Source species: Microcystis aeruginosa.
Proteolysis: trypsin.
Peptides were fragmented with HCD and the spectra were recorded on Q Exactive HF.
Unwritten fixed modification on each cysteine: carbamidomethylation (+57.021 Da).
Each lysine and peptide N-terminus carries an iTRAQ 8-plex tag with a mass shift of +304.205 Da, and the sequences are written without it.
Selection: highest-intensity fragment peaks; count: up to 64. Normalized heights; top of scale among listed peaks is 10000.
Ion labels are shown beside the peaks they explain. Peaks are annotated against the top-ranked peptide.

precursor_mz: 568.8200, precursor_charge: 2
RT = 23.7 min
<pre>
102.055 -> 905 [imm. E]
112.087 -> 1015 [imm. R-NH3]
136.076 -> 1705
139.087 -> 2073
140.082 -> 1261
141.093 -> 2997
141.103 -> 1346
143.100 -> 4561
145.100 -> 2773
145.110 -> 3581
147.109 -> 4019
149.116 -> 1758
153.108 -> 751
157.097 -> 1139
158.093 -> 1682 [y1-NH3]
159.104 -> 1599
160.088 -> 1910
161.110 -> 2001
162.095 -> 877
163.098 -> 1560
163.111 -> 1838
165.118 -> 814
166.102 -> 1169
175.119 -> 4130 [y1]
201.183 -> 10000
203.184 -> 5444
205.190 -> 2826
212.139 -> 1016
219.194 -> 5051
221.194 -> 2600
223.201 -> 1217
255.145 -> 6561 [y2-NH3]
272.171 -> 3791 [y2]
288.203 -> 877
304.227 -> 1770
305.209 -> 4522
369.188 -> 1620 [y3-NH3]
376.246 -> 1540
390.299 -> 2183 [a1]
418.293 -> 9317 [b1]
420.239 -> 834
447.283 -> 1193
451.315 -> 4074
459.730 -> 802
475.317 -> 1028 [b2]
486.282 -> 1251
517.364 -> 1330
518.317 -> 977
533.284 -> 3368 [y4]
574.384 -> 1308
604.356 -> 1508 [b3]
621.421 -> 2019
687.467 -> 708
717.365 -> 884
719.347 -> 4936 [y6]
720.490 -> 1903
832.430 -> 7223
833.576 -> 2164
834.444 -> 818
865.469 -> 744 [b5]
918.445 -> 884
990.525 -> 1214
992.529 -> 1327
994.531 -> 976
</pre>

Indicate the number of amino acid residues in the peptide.
Number of residues: 7.

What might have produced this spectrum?
IGEFNPR, probable

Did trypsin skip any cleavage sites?
No.